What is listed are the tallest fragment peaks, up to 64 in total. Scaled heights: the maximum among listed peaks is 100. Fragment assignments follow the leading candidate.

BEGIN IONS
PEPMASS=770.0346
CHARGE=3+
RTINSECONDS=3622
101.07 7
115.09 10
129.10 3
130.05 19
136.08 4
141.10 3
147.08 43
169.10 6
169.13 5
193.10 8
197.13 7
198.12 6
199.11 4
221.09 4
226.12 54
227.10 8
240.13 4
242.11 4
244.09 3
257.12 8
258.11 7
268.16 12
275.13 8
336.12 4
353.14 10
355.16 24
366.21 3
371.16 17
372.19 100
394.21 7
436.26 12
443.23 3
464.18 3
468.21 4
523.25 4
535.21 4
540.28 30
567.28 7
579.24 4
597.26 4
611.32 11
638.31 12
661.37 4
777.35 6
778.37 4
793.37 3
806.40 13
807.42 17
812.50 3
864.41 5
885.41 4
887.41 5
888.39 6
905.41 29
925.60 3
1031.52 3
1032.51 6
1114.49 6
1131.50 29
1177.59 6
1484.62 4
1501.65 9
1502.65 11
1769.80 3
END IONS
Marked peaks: 147.08 y1; 275.13 y2; 372.19 y3; 443.23 y4; 540.28 y5; 611.32 y6; 1177.59 y12; 221.09 b2; 336.12 b3; 464.18 b4; 535.21 b5; 777.35 b7; 905.41 b8; 1131.50 b10; 1501.65 b14; 130.05 y1-17; 257.12 y2-18; 258.11 y2-17; 355.16 y3-17; 523.25 y5-17; 887.41 b8-18; 888.39 b8-17; 1114.49 b10-17; 1484.62 b14-17; 193.10 a2; 141.10 int. AP-28; 169.10 int. AP; 169.13 int. PV-28; 197.13 int. PV; 198.12 int. QP-28; 226.12 int. QP; 240.13 int. APA; 242.11 int. PGS; 244.09 int. DQ; 268.16 int. PVA; 371.16 int. EPGS; 394.21 int. PAPQ; 436.26 int. PVAPA; 468.21 int. PEPGS; 567.28 int. PGSEPV; 101.07 immonium Q; 136.08 immonium Y; 1502.65 b14 M+1
Peptide candidates:
* GYDQANKQPEPGSEPVAPAPQQ: secure, 99%
Molecular formula: C99H150N28O36
Theoretical neutral mass: 2307.0768 Da
Error: +2.3 ppm
Bonds covered: 14 of 21
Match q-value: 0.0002

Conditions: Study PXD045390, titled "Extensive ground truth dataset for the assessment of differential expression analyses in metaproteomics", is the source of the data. Enzyme used for proteolysis: trypsin. The peptide ions were fragmented by HCD; the mass spectrometer was Orbitrap Exploris 480.